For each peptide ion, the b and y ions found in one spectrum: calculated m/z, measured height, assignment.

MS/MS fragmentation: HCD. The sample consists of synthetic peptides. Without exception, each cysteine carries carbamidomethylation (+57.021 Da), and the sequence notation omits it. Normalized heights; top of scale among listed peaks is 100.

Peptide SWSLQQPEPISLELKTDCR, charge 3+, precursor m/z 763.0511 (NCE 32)
175.119 , 7 (y1)
274.119 , 55 (b2)
335.150 , 70 (y2)
361.151 , 38 (b3)
551.224 , 18 (y4)
561.285 , 13 (y9 2+)
602.293 , 4 (b5)
666.353 , 88 (y11 2+)
679.319 , 15 (y5)
730.352 , 5 (b6)
779.401 , 100 (y13 2+)
792.403 , 20 (y6)
843.430 , 10 (y14 2+)
921.446 , 22 (y7)
1007.517 , 18 (y17 2+)
1034.530 , 10 (y8)
1121.562 , 30 (y9)
1331.699 , 32 (y11)
1557.794 , 10 (y13)

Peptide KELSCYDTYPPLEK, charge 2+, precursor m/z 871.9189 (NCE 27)
147.113 , 10 (y1)
258.145 , 14 (b2)
276.155 , 12 (y2)
371.229 , 12 (b3)
458.261 , 4 (b4)
486.292 , 19 (y4)
583.345 , 100 (y5)
618.292 , 4 (b5)
677.803 , 3 (b11 2+)
746.408 , 6 (y6)
781.355 , 6 (b6)
798.866 , 2 (b13 2+)
847.456 , 11 (y7)
896.382 , 10 (b7)
962.483 , 11 (y8)
997.430 , 6 (b8)
1125.546 , 9 (y9)
1160.493 , 50 (b9)
1257.546 , 4 (b10)
1285.577 , 6 (y10)
1372.609 , 12 (y11)
1467.682 , 5 (b12)
1485.693 , 13 (y12)
1596.725 , 5 (b13)
1614.736 , 5 (y13)

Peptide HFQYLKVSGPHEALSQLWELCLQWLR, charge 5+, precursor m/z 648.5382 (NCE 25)
175.119 , 33 (y1)
285.135 , 7 (b2)
288.203 , 26 (y2)
301.674 , 4 (y4 2+)
358.216 , 9 (y5 2+)
409.221 , 2 (b6 2+)
438.231 , 23 (y6 2+)
458.756 , 2 (b7 2+)
474.282 , 65 (y3)
494.773 , 28 (y7 2+)
498.921 , 8 (b13 3+)
502.272 , 6 (b8 2+)
536.616 , 16 (b14 3+)
559.295 , 9 (y8 2+)
565.626 , 22 (b15 3+)
576.257 , 3 (b4)
608.313 , 92 (b16 3+)
646.007 , 90 (b17 3+)
647.838 , 3 (b11 2+)
652.334 , 8 (y9 2+)
689.341 , 8 (b5)
708.034 , 48 (b18 3+)
712.359 , 9 (b12 2+)
715.425 , 72 (y5)
746.049 , 5 (y18 3+)
747.878 , 6 (b13 2+)
751.048 , 69 (b19 3+)
788.743 , 12 (b20 3+)
804.420 , 11 (b14 2+)
817.436 , 2 (b6)
842.086 , 3 (b21 3+)
847.936 , 12 (b15 2+)
875.456 , 100 (y6)
911.965 , 71 (b16 2+)
922.467 , 2 (b23 3+)
968.507 , 75 (b17 2+)
988.540 , 55 (y7)
1061.547 , 14 (b18 2+)
1117.582 , 31 (y8)
1118.570 , 20 (y18 2+)
1126.068 , 6 (b19 2+)
1182.610 , 4 (b20 2+)
1303.662 , 6 (y9)

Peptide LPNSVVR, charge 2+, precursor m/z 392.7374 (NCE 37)
175.119 , 24 (y1)
211.144 , 2 (b2)
274.187 , 14 (y2)
336.195 , 12 (y6 2+)
373.256 , 8 (y3)
460.288 , 45 (y4)
574.331 , 100 (y5)
671.383 , 33 (y6)

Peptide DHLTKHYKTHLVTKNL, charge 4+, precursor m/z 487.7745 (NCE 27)
132.102 , 30 (y1)
246.145 , 10 (y2)
253.093 , 86 (b2)
344.224 , 10 (y6 2+)
366.177 , 27 (b3)
366.693 , 15 (b6 2+)
374.240 , 5 (y3)
421.219 , 22 (b10 3+)
451.926 , 77 (y11 3+)
458.914 , 82 (b11 3+)
467.225 , 23 (b4)
475.287 , 50 (y4)
491.937 , 50 (b12 3+)
527.324 , 12 (y9 2+)
528.307 , 27 (y13 3+)
566.002 , 100 (y14 3+)
568.318 , 30 (b14 3+)
574.356 , 45 (y5)
595.320 , 19 (b5)
606.332 , 26 (b15 3+)
608.856 , 40 (y10 2+)
631.325 , 25 (b10 2+)
677.385 , 10 (y11 2+)
687.440 , 12 (y6)
687.867 , 7 (b11 2+)

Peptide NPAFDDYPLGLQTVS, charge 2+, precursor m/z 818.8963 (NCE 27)
205.118 , 12 (y2)
212.103 , 100 (b2)
283.140 , 26 (b3)
306.166 , 10 (y3)
430.208 , 14 (b4)
434.225 , 10 (y4)
545.235 , 12 (b5)
660.262 , 21 (b6)
814.467 , 24 (y8)
823.326 , 68 (b7)
920.378 , 7 (b8)
1033.463 , 52 (b9)
1090.484 , 88 (b10)
1203.568 , 67 (b11)
1331.627 , 11 (b12)
1432.674 , 6 (b13)

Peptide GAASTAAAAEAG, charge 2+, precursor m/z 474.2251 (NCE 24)
129.066 , 18 (b2)
147.076 , 100 (y2)
200.103 , 21 (b3)
276.119 , 12 (y3)
287.135 , 10 (b4)
347.156 , 14 (y4)
418.193 , 17 (y5)
459.220 , 11 (b6)
489.230 , 9 (y6)
530.257 , 24 (b7)
601.294 , 28 (b8)
672.331 , 38 (b9)
801.374 , 69 (b10)